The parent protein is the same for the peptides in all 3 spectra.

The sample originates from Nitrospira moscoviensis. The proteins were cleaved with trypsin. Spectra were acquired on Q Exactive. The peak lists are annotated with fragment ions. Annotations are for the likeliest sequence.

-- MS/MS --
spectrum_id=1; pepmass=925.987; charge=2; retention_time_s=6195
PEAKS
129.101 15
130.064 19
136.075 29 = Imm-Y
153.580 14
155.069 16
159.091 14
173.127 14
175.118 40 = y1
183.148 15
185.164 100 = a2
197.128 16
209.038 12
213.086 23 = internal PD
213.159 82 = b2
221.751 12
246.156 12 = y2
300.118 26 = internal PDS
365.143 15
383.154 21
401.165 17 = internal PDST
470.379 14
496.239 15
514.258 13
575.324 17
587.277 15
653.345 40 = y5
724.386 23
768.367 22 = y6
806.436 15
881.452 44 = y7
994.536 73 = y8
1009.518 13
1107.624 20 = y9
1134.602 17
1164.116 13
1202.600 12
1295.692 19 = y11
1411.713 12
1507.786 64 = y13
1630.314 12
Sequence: VIMPDSTILIDYMLAR [0.99]

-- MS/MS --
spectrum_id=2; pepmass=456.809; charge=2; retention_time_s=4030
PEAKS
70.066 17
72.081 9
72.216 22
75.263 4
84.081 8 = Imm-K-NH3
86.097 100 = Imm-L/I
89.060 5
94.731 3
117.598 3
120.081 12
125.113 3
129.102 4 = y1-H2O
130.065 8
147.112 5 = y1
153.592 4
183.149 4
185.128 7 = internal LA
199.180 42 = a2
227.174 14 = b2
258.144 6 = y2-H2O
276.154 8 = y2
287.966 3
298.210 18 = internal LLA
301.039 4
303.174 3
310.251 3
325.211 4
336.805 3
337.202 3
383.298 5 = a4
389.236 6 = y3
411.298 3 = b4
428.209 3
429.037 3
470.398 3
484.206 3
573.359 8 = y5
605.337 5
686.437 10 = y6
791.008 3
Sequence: LLLALIEK [0.99]

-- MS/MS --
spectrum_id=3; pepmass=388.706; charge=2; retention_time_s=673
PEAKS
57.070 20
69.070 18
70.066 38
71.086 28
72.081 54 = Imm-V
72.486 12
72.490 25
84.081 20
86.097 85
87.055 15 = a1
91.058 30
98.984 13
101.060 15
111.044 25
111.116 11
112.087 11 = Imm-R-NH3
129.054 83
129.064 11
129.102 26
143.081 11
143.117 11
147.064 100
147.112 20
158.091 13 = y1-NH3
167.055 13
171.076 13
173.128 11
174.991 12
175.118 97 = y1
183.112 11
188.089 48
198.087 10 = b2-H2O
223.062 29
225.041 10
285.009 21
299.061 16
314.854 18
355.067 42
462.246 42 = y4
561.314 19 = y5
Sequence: NTVMVGR [0.95]

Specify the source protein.
Adenylosuccinate lyase (purB, A0A0K2G9V1).

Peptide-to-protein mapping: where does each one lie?
NTVMVGR (139-145), VIMPDSTILIDYMLAR (317-332), LLLALIEK (363-370).

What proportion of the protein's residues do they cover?
31 of its 450 residues (7%).